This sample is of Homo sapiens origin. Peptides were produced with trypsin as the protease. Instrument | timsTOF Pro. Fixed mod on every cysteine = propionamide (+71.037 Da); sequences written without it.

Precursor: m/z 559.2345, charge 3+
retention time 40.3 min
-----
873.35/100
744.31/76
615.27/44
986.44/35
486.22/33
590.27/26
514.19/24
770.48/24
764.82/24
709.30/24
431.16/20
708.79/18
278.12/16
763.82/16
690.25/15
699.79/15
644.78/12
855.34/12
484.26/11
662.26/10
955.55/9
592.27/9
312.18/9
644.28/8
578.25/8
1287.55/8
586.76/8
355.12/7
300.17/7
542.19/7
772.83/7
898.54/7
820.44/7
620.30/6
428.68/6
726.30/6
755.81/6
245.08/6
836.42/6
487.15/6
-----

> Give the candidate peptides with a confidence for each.
  MQEDWIEEECHR, very high, 99%

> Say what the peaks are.
312.18 is y2+ | 486.22 is y3+ | 615.27 is y4+ | 744.31 is y5+ | 873.35 is y6+ | 986.44 is y7+ | 586.76 is y8++ | 1287.55 is y9+ | 644.28 is y9++ | 708.79 is y10++ | 772.83 is y11++ | 690.25 is b5+ | 726.30 is y5-H2O+ | 855.34 is y6-H2O+ | 578.25 is y8-NH3++ | 699.79 is y10-H2O++ | 763.82 is y11-H2O++ | 487.15 is b4-NH3+ | 662.26 is a5+ | 245.08 is ED internal | 300.17 is WI internal | 431.16 is EDW internal | 644.78 is y9++ iso1 | 709.30 is y10++ iso1
Probable second peptide in the scan: YGGAPQALTLK, 2+, precursor 559.82. Ions: 278.12 is b3+ | 770.48 is y7+ | 898.54 is y9+ | 955.55 is y10+